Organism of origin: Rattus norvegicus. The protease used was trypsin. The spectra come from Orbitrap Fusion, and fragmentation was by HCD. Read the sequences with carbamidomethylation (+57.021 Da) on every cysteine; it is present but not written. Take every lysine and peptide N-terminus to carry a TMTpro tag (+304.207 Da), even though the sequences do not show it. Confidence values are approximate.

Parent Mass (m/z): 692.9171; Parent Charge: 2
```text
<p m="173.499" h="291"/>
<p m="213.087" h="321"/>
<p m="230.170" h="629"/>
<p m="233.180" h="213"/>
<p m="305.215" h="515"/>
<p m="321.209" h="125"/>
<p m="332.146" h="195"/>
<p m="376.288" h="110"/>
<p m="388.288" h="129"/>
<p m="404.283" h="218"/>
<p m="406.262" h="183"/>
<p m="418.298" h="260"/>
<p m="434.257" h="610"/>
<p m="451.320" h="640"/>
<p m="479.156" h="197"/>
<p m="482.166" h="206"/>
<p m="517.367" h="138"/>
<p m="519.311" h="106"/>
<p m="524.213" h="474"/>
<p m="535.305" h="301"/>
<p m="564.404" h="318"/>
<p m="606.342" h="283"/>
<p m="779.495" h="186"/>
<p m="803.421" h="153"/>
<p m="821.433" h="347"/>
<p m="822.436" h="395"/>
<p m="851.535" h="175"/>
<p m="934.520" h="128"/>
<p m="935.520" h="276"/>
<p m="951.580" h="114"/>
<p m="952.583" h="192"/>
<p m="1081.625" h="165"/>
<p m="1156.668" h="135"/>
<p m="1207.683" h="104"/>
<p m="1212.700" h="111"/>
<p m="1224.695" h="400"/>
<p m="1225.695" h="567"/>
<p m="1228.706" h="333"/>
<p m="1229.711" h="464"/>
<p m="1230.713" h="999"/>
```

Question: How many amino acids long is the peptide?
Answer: Residues: 7.

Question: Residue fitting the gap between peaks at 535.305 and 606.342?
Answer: Observed difference: 71.037. Matching residue: alanine (A). Residue mass: 71.037.

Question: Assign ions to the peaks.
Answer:
451.320	y1
564.404	y2
779.495	y4
951.580	y6
434.257	b1
535.305	b2
606.342	b3
821.433	b5
934.520	b6
803.421	b5-H2O
406.262	a1
305.215	intact tag

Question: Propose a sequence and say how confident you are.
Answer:
- ETASQLK: 95%

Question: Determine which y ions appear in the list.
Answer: y1, y2, y4 and y6.

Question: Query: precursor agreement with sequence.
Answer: From the calculated m/z, 692.9182, an error of -1.6 ppm follows.